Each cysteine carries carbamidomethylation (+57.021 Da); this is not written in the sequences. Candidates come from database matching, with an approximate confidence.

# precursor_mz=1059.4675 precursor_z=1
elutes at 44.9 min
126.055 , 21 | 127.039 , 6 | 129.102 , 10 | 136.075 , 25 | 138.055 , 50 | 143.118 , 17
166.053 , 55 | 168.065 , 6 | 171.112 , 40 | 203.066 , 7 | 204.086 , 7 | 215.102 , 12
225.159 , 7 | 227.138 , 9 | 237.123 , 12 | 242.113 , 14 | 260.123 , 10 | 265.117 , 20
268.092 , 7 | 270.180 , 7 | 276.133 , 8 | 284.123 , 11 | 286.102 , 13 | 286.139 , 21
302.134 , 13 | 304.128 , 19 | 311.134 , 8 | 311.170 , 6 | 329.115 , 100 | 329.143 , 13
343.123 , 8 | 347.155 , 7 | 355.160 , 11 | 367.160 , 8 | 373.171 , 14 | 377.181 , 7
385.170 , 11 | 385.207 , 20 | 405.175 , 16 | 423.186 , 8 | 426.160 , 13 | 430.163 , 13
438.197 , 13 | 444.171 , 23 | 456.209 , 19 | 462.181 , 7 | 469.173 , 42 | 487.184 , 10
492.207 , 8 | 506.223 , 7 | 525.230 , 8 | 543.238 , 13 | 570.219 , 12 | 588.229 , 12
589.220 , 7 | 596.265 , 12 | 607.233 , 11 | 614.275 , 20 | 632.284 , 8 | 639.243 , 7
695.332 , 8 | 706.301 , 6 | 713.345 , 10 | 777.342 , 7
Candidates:
1) VAVDSTGTYM[+15.9949] (prob. 0.99)
Molecular formula: C44H70N10O18S; Mass error: +1.1 ppm; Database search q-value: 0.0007; Residues whose order the peaks leave open: V1-A2
Assigned peaks:
126.055 , 21 none | 127.039 , 6 none | 129.102 , 10 none | 136.075 , 25 immonium Y | 138.055 , 50 none | 143.118 , 17 a2
166.053 , 55 y1 | 168.065 , 6 none | 171.112 , 40 b2 | 203.066 , 7 none | 204.086 , 7 none | 215.102 , 12 none
225.159 , 7 none | 227.138 , 9 none | 237.123 , 12 none | 242.113 , 14 int. TGT-18 | 260.123 , 10 int. TGT | 265.117 , 20 y2-64
268.092 , 7 none | 270.180 , 7 b3 | 276.133 , 8 none | 284.123 , 11 int. VDS-18 | 286.102 , 13 none | 286.139 , 21 int. AVD
302.134 , 13 int. VDS | 304.128 , 19 none | 311.134 , 8 none | 311.170 , 6 none | 329.115 , 100 y2 | 329.143 , 13 none
343.123 , 8 none | 347.155 , 7 int. STGT | 355.160 , 11 none | 367.160 , 8 none | 373.171 , 14 int. AVDS | 377.181 , 7 none
385.170 , 11 none | 385.207 , 20 b4 | 405.175 , 16 none | 423.186 , 8 y4-64 | 426.160 , 13 none | 430.163 , 13 y3
438.197 , 13 none | 444.171 , 23 none | 456.209 , 19 none | 462.181 , 7 none | 469.173 , 42 y4-18 | 487.184 , 10 y4
492.207 , 8 none | 506.223 , 7 none | 525.230 , 8 none | 543.238 , 13 none | 570.219 , 12 y5-18 | 588.229 , 12 y5
589.220 , 7 none | 596.265 , 12 none | 607.233 , 11 none | 614.275 , 20 none | 632.284 , 8 none | 639.243 , 7 none
695.332 , 8 none | 706.301 , 6 none | 713.345 , 10 b8-18 | 777.342 , 7 none

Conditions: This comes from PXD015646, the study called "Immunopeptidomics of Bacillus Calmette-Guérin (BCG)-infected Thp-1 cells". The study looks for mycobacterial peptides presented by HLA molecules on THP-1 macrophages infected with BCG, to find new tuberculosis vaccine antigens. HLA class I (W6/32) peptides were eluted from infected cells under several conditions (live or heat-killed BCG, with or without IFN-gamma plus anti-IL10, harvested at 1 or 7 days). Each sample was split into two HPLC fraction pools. Conditions of this sample: organism: Homo sapiens infected with Mycobacterium bovis BCG; strain: THP-1; material: macrophage-like cells (PMA-differentiated); treatment: infection with BCG-GFP; extract: HLA class I-bound peptides (W6/32 immunoprecipitation); fraction: pooled even HPLC fractions. The spectra come from peptides that were not subjected to protease digestion. Measured on Orbitrap Fusion Lumos.